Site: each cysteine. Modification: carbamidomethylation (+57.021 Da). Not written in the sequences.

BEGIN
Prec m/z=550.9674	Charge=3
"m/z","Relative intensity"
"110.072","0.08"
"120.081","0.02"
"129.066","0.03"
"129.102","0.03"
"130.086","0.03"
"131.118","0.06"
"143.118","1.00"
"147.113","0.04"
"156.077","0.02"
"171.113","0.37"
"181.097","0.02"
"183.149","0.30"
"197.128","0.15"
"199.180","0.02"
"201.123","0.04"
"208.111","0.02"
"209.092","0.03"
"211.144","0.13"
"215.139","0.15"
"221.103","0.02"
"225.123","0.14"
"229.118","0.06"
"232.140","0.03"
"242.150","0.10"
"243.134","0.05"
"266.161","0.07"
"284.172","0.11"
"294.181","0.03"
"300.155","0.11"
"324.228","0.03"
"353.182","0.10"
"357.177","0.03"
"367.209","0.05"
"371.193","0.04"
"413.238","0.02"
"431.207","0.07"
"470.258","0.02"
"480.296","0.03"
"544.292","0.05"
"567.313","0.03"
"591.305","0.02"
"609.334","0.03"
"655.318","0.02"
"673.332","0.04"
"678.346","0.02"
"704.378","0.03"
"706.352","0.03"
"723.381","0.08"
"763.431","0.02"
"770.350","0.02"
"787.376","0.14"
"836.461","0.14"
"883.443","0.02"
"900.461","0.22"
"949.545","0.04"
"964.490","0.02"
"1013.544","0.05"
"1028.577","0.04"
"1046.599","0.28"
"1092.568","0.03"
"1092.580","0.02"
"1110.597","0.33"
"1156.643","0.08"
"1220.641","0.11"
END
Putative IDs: {"AVELQPILNELM[+15.9949]HK": "near certain, 99%"}
Mods: oxidation on M12
Measured neutral mass: 1649.880 Da
Order taken from the database: A1-V2
Fragment ions: 147.113 y1; 284.172 y2; 431.207 y3; 544.292 y4; 673.332 y5; 787.376 y6; 900.461 y7; 1013.544 y8; 1110.597 y9; 171.113 b2; 300.155 b3; 413.238 b4; 129.102 y1-H2O; 130.086 y1-NH3; 266.161 y2-H2O; 367.209 y3-CH4SO; 480.296 y4-CH4SO; 609.334 y5-CH4SO; 655.318 y5-H2O; 723.381 y6-CH4SO; 770.350 y6-NH3; 836.461 y7-CH4SO; 949.545 y8-CH4SO; 1046.599 y9-CH4SO; 1092.580 y9-H2O; 1220.641 y10-H2O; 143.118 a2; 183.149 PI-CO internal; 201.123 VE-CO internal; 211.144 PI internal; 215.139 EL-CO internal; 225.123 EL-H2O internal; 229.118 VE internal; 242.150 LQ internal; 243.134 EL internal; 324.228 PIL internal; 353.182 ELQ-H2O internal; 357.177 LNE internal; 371.193 ELQ internal; 470.258 VELQ internal; 567.313 PILNE internal; 110.072 Imm-H

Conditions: Organisms in this study: Spodoptera frugiperda and Trichoplusia ni. Sample conditions: strain: Sf21; material: cells; extract: tryptic peptides, high pH reversed-phase prefractionated; method: MaxQuant Andromeda peak list, HCD FTMS. The proteins underwent trypsin digestion. Fragment peaks have been charge-reduced to 1+ wherever their charge could be determined.